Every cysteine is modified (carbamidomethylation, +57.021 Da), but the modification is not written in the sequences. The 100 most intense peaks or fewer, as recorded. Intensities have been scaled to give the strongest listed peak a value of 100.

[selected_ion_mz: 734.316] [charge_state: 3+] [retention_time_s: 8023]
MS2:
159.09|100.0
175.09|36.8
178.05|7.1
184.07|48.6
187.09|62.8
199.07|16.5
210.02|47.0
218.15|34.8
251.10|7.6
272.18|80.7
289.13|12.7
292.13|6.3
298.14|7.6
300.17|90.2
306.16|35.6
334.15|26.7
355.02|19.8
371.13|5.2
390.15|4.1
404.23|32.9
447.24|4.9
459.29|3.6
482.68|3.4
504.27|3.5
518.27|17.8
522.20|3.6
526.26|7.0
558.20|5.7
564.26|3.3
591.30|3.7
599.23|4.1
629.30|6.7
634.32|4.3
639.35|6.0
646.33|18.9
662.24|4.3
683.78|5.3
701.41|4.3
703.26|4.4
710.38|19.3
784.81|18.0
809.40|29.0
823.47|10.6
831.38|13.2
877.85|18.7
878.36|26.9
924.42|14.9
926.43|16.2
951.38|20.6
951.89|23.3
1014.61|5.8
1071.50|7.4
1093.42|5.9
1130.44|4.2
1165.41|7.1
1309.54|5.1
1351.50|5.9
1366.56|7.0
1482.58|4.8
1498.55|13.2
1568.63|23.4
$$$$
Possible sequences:
1. LWFWSDGSEFDYQNWAK, carrying a sodium ion in place of a proton (+21.982 Da) at an undetermined site: 90%
Ions assigned: imm. W = 159.09, y2 = 218.15, a2 = 272.18, int. YQ = 292.13, b2 = 300.17, int. WF-CO = 306.16, int. WF = 334.15, y3 = 404.23, b3 = 447.24, y4 = 518.27, y5-NH3 = 629.30, y5 = 646.33, y11²⁺ = 683.78, y13²⁺ = 784.81, y6 = 809.40, y14²⁺ = 877.85, y7 = 924.42, y15²⁺ = 951.38, y8 = 1071.50, b9 = 1130.44, y10 = 1309.54, y11 = 1366.56, y13 = 1568.63

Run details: organism=Salmo salar. The proteins underwent trypsin digestion. The peptides were measured on Q Exactive.